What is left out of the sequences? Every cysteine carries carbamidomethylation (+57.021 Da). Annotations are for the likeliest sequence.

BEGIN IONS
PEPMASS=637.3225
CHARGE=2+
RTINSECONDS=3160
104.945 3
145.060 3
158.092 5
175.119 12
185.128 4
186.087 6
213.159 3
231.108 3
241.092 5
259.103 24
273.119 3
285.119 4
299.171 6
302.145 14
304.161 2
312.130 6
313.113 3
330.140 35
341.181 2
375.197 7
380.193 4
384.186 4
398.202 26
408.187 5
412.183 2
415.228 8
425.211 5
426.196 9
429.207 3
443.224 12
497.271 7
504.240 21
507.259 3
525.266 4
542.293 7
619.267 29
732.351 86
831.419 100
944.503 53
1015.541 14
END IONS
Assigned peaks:
175.119: y1
304.161: y2
375.197: y3
504.240: y4
619.267: y5
732.351: y6
831.419: y7
944.503: y8
1015.541: y9
145.060: b2
259.103: b3
330.140: b4
443.224: b5
542.293: b6
158.092: y1-NH3
241.092: b3-H2O
312.130: b4-H2O
313.113: b4-NH3
425.211: b5-H2O
426.196: b5-NH3
525.266: b6-NH3
231.108: a3
302.145: a4
415.228: a5
185.128: internal AL
186.087: internal NA
213.159: internal LV
273.119: internal SNA
299.171: internal NAL
Proposed peptide: GSNALVLDEAER
P(correct): 99%
PTMs: none | Chemical formula: C52H88N16O21 | Precursor mass error: -0.4 ppm | Measured neutral mass: 1272.630 Da | Order taken from the database: G1-S2

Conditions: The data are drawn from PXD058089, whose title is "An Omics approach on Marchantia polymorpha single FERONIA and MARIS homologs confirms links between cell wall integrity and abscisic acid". The sample under study is from Marchantia polymorpha. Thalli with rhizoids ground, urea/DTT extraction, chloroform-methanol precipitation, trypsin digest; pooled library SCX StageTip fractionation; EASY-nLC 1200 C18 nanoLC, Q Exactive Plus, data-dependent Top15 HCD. Sample details: run type: fraction series; material: thallus with rhizoids; pooled conditions: Tak-1, Tak-2, Mpfer-1, Mpmri-1; extract: strong cation exchange fractionation; fraction: SCX fraction 5. The proteins had been digested by trypsin. Mass spectrometer Q Exactive Plus, fragmentation HCD.